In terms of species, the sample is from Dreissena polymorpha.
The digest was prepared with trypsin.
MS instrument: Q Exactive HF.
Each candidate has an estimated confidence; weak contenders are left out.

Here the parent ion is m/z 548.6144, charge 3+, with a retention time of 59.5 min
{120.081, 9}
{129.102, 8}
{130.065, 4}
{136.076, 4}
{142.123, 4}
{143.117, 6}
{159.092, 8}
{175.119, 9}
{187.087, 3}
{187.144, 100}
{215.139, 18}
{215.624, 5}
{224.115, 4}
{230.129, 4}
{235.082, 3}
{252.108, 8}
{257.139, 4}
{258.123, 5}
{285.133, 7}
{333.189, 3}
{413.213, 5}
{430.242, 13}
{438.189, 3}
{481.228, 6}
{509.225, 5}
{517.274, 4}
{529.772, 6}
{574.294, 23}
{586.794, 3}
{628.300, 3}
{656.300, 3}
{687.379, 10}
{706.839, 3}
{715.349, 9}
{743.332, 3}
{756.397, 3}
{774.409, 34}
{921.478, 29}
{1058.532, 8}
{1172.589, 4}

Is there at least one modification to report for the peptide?
No, none to report.

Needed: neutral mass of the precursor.
Applying (m/z − 1.00728) × 3 yields 1642.821 Da.

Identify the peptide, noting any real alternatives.
TLAWNHFSLGSPASR, probability 0.99

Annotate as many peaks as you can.
y1 = 175.119; y3 = 333.189; y4 = 430.242; y4^2 = 215.624; y5 = 517.274; y6 = 574.294; y7 = 687.379; y8 = 774.409; y9 = 921.478; y10 = 1058.532; y10^2 = 529.772; y11 = 1172.589; y11^2 = 586.794; y13^2 = 715.349; b2 = 215.139; y4-17 = 413.213; y8-18 = 756.397; y13-17^2 = 706.839; a2 = 187.144; NH-28 internal = 224.115; AW-28 internal = 230.129; NH internal = 252.108; HF-28 internal = 257.139; AW internal = 258.123; HF internal = 285.133; WNH internal = 438.189; AWNH internal = 509.225; Imm-F = 120.081; Imm-W = 159.092

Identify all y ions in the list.
y1, y3, y4, y5, y6, y7, y8, y9, y10, y11 and y13.

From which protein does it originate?
Fibrinogen C-terminal domain-containing protein (DPMN_129865, A0A9D4H1Y3), residues 155 to 169.